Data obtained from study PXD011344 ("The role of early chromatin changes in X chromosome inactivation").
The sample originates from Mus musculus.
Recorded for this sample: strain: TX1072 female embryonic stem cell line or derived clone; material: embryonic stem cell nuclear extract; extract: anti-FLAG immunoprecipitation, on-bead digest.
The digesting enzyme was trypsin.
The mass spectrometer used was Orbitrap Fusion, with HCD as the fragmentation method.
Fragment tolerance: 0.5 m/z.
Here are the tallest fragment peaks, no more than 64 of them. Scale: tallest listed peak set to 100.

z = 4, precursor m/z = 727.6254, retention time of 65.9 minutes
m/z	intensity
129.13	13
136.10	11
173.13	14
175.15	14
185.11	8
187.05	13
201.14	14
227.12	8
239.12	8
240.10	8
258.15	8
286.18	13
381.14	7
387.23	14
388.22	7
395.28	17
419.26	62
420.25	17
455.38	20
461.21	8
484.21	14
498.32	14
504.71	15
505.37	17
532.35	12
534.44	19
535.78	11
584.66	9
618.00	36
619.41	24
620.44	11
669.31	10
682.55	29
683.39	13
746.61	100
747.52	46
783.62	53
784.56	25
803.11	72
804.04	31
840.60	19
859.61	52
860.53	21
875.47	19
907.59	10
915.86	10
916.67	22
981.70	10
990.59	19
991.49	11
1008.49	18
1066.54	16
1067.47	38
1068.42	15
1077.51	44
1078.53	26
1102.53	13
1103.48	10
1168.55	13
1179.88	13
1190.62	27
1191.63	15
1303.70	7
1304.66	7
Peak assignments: {"175.15": "y1 +R", "419.26": "y3 +PF", "532.35": "y4 +L", "619.41": "y5 +S", "875.47": "y7 +QQ", "990.59": "y8 +D", "1077.51": "y9 +S", "1190.62": "y10 +L", "1303.70": "y11 +L", "239.12": "b2 +TH", "395.28": "b3 +R", "1008.49": "b9", "504.71": "b9^2", "618.00": "b11^2 +PE", "682.55": "b12^2 +E", "746.61": "b13^2 +Q", "803.11": "b14^2 +L", "535.78": "b14^3", "859.61": "b15^2 +L", "915.86": "b16^2 +L", "420.25": "y3 M+1", "620.44": "y5 M+1", "1078.53": "y9 M+1", "1191.63": "y10 M+1", "1304.66": "y11 M+1"}
Rank 1: THRPPQSGFPEEQLLLSDQQSLPFR (confidence 0.99)
Calculated monoisotopic mass: 2906.4675 Da; Precursor mass error: +1.7 ppm; Protein: Sentrin-specific protease 1 (Senp1, P59110); Position in protein: 26-50; Taxon: Mus musculus; Observed mass: 2906.472 Da; Stretches of unproven order: T1-H2, P4-F9, P10-E11, P23-F24